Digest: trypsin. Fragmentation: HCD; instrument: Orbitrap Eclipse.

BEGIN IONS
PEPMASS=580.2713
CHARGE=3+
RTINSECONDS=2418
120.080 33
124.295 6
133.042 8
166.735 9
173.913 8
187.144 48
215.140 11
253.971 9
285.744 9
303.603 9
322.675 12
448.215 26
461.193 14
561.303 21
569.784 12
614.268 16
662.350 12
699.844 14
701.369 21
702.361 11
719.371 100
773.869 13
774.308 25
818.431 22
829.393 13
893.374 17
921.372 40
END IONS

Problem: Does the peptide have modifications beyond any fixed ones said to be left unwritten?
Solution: Yes: carbamidomethylation on C3 and carbamidomethylation on C6.

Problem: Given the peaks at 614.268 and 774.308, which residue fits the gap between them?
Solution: It works out to 160.040, which fits cysteine (C) with carbamidomethylation (residue mass 160.031).

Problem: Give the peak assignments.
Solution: 448.22 (y4) | 561.30 (y5) | 662.35 (y6) | 719.37 (y7) | 818.43 (y8) | 614.27 (b5) | 774.31 (b6) | 921.37 (b7) | 461.19 (b7²⁺) | 322.68 (y6-H2O²⁺) | 701.37 (y7-H2O) | 893.37 (a7) | 187.14 (int(TI-CO)) | 215.14 (int(TI)) | 120.08 (immonium F) | 133.04 (immonium C(cam))

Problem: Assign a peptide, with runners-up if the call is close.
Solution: ERC(cam)PAC(cam)FVGTITGDR
Confidence: 99%